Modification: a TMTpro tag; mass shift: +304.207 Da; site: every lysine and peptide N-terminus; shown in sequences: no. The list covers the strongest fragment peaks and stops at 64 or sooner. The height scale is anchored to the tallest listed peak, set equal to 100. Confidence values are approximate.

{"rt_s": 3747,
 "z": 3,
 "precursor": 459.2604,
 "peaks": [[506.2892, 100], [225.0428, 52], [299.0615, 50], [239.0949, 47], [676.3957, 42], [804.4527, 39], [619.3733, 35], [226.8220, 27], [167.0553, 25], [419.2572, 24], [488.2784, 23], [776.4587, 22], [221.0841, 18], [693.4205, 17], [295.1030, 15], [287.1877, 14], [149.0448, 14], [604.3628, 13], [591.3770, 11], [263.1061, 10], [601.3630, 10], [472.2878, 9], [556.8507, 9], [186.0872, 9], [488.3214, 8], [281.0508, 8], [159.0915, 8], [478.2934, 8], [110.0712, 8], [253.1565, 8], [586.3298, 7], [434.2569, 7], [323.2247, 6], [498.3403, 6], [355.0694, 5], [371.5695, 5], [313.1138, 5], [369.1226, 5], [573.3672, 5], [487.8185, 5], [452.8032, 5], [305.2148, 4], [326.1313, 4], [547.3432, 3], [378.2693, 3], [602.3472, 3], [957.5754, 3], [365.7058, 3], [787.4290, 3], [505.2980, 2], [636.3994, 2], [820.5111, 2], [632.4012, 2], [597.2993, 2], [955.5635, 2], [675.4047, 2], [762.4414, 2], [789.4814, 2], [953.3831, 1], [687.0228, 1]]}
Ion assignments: 472.29: y4 | 586.33: y5 +N | 434.26: b1 +E | 547.34: b2 +L | 604.36: b3 +G | 159.09: imm. W | 305.21: cleaved tag
Best candidate: ELGWNPTVR
Reliability: very likely
Other possibilities: none found
PTMs: only the fixed ones
Precursor mass error: +1.0 ppm
Protein match: dTDP-glucose 4,6-dehydratase (rmlB, Q6MLY4)
Protein positions: 301-309
Protein's organism: Bdellovibrio bacteriovorus
Stretches of unproven order: P6-R9

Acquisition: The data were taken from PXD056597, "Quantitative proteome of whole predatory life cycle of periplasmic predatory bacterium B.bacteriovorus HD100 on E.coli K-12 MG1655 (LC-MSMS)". Material from Bdellovibrio bacteriovorus HD100 was analysed. The sample: strain: HD100 and K-12 MG1655; material: cell pellet; genotype: wild type; medium: Ca/HEPES buffer. Digestion protease: trypsin. The instrument used was Orbitrap Fusion Lumos.